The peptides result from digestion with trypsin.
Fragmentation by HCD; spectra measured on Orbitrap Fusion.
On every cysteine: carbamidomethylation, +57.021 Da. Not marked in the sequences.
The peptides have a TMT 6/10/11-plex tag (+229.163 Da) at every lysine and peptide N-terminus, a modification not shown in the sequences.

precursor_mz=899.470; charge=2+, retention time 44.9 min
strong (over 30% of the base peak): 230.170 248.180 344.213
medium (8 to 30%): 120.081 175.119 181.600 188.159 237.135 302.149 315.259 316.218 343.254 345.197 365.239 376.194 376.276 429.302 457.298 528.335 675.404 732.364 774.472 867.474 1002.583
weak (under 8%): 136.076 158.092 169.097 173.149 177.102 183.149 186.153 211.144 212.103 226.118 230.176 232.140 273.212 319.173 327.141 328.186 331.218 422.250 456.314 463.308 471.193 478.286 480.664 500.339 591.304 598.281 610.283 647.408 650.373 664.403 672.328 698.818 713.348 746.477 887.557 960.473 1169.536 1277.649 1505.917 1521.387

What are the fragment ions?
175.119: y1 +R, 232.140: y2 +G, 319.173: y3 +S, 344.213: b1 +N, 457.298: b2 +I, 528.335: b3 +A, 675.404: b4 +F, 774.472: b5 +V, 887.557: b6 +I, 1002.583: b7 +D, 158.092: y1-NH3, 302.149: y3-NH3, 732.364: y8-CH4SO, 960.473: y10-CH4SO, 1277.649: y13-CH4SO, 316.218: a1, 429.302: a2, 500.339: a3, 647.408: a4, 746.477: a5, 867.474: precursor-CH4SO²⁺, 328.186: int VID, 120.081: Imm-F, 230.170: whole tag

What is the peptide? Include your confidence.
NIAFVIDVSGSM[Oxidation]SGR (prob. 0.99)

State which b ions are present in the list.
b1, b2, b3, b4, b5, b6 and b7.

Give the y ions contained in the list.
y1, y2 and y3.